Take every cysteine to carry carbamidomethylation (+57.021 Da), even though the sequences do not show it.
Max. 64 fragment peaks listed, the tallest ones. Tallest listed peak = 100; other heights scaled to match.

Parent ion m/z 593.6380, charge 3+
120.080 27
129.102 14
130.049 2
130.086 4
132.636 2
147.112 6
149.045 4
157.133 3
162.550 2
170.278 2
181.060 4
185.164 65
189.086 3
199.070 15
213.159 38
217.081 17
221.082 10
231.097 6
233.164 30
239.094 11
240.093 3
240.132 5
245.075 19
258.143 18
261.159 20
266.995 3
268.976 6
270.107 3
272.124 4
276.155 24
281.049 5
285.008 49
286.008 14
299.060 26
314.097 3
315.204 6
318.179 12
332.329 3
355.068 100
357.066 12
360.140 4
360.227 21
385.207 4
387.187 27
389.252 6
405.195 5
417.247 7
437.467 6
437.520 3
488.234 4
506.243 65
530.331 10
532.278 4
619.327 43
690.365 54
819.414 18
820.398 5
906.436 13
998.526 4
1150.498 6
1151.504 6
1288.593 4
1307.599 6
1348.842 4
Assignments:
* 147.112 = y1
* 276.155 = y2
* 405.195 = y3
* 506.243 = y4
* 619.327 = y5
* 690.365 = y6
* 819.414 = y7
* 906.436 = y8
* 1150.498 = y10
* 213.159 = b2
* 360.227 = b3
* 530.331 = b5
* 129.102 = y1-H2O
* 130.086 = y1-NH3
* 258.143 = y2-H2O
* 387.187 = y3-H2O
* 488.234 = y4-H2O
* 1288.593 = y12-H2O
* 185.164 = a2
* 189.086 = internal ES-CO
* 199.070 = internal ES-H2O
* 217.081 = internal ES
* 231.097 = internal TE
* 233.164 = internal IF-CO
* 245.075 = internal DE
* 261.159 = internal IF
* 272.124 = internal GVD
* 318.179 = internal FLG
* 360.140 = internal TEE
* 385.207 = internal LGVD
* 417.247 = internal FLGV
* 120.080 = immonium F
* 1151.504 = y10 iso1
Likeliest peptide: VIFLGVDESEALTEEK
Estimated probability: 0.99
Modified residues: none; Calculated monoisotopic mass: 1777.8986 Da; Precursor error: -3.6 ppm; Share of listed intensity explained: 66%; Measured neutral mass: 1777.892 Da; Order not shown by the fragments: V1-I2, L4-G5, D7-E8

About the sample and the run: This sample is of Homo sapiens origin. The protein sample was treated with trypsin for digestion. The fragments were produced by HCD.